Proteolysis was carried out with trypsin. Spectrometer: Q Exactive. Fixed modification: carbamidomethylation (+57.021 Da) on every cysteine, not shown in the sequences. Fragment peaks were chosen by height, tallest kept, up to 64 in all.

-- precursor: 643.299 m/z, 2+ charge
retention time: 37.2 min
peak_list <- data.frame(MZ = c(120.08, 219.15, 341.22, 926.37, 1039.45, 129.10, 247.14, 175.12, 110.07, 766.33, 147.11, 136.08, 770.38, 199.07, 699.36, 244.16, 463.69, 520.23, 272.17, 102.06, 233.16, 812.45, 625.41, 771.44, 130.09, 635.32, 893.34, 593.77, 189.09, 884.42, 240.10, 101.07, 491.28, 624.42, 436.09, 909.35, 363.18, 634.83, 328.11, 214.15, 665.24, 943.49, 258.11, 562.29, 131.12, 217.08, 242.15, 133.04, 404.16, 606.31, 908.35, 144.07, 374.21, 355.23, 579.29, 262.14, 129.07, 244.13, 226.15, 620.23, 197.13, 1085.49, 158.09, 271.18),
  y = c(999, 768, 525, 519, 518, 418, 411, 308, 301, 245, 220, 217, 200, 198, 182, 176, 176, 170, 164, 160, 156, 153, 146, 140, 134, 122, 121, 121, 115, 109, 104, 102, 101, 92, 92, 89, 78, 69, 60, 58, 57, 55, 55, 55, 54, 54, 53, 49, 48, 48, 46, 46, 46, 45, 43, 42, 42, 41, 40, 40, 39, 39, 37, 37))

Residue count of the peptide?
It has 10 residues.

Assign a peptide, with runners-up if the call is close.
1) VFLCCDKTDK 0.99

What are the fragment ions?
  147.11 y1
  262.14 y2
  363.18 y3
  491.28 y4
  606.31 y5
  766.33 y6
  926.37 y7
  463.69 y7++
  1039.45 y8
  520.23 y8++
  593.77 y9++
  247.14 b2
  129.10 y1-H2O
  130.09 y1-NH3
  244.13 y2-H2O
  908.35 y7-H2O
  909.35 y7-NH3
  219.15 a2
  189.09 int TD-CO
  199.07 int TD-H2O
  217.08 int TD
  404.16 int CDK
  436.09 int CCD
  120.08 F immonium
  133.04 C(cam) immonium

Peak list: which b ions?
b2.